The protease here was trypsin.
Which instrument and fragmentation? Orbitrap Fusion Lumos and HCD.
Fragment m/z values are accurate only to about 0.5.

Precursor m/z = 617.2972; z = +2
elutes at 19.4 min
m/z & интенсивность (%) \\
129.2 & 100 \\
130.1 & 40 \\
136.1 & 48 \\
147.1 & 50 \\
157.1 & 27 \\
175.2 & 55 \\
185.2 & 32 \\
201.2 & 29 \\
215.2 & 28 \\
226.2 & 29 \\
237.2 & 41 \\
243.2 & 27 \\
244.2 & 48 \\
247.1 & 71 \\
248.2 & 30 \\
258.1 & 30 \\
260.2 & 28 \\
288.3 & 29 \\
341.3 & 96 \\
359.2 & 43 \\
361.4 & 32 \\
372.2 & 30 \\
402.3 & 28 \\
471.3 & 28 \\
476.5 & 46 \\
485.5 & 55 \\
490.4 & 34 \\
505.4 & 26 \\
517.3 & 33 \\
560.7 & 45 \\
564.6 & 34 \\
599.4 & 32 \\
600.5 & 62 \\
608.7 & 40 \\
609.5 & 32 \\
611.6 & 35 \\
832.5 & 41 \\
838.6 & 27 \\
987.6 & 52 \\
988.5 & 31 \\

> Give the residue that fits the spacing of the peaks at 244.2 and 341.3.
The distance between the peaks is 97.1, which fits the residue mass of proline (P), 97.1.

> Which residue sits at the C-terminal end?
K, lysine.

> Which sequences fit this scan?
1. TYHTEFNPPK - 99%

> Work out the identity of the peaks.
y1-H2O at 129.2, Imm-Y at 136.1, y1 at 147.1, y2-H2O at 226.2, a2 at 237.2, y2 at 244.2, b2-H2O at 247.1, y3 at 341.3, b3 at 402.3, y8++ at 485.5, precursor-H2O++ at 608.7, y7 at 832.5

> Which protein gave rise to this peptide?
Adenylate kinase (A0A913Y9L5), residues 175 to 184.